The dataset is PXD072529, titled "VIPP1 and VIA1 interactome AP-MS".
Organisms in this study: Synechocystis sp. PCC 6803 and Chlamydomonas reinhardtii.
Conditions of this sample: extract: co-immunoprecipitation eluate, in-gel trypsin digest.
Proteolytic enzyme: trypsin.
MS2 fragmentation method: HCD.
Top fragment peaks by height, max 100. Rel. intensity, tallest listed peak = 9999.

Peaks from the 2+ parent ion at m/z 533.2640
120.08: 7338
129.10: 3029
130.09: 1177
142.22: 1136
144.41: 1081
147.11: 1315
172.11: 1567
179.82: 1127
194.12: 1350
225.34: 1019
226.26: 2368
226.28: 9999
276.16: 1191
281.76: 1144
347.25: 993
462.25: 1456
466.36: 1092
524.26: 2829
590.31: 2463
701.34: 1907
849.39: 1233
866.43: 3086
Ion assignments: 147.11 y1; 276.16 y2; 462.25 y4; 590.31 y5; 866.43 y7; 129.10 y1-H2O; 130.09 y1-NH3; 701.34 y6-H2O; 172.11 a2; 524.26 parent-H2O^2; 120.08 Imm-F
Peptide call: QAFEQSVEK (prob. 99%)
PTMs: none
Chemical formula: C46H72N12O17
Theoretical neutral mass: 1064.5138 Da
Share of listed intensity explained: 55%
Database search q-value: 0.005
From protein: Asparagine synthetase [glutamine-hydrolyzing] (CHLRE_01g004300v5, A8JG07)
Location: 222-230
Species: Chlamydomonas reinhardtii